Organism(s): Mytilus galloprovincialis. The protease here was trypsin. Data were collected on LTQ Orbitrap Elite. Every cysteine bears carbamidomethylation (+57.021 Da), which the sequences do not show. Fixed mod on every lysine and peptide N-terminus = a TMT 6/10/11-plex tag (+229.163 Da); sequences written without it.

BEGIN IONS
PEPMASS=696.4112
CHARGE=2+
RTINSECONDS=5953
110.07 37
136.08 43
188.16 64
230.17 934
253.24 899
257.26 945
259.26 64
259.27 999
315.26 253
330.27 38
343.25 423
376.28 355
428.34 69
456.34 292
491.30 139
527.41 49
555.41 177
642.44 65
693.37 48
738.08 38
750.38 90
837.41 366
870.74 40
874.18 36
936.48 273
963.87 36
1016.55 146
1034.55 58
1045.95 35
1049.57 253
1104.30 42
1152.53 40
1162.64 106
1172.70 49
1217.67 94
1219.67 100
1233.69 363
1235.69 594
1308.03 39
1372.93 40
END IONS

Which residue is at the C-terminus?
Residue: lysine (K).

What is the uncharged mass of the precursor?
1390.808 Da, which is the difference m/z − 1.00728 multiplied by 2.

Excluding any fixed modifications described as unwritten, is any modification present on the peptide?
No modifications to list.

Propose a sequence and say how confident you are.
LIVSGSDDK (prob. 99%)

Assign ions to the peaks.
{"230.17": "cleaved tag", "315.26": "a1", "343.25": "b1", "376.28": "y1", "428.34": "a2", "456.34": "b2", "491.30": "y2", "527.41": "a3", "555.41": "b3", "642.44": "b4", "693.37": "y4", "750.38": "y5", "837.41": "y6", "936.48": "y7", "1016.55": "b8", "1049.57": "y8"}

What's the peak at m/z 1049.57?
At m/z 1049.57: y8, corresponding to the last 8 residues (IVSGSDDK), charge 1+.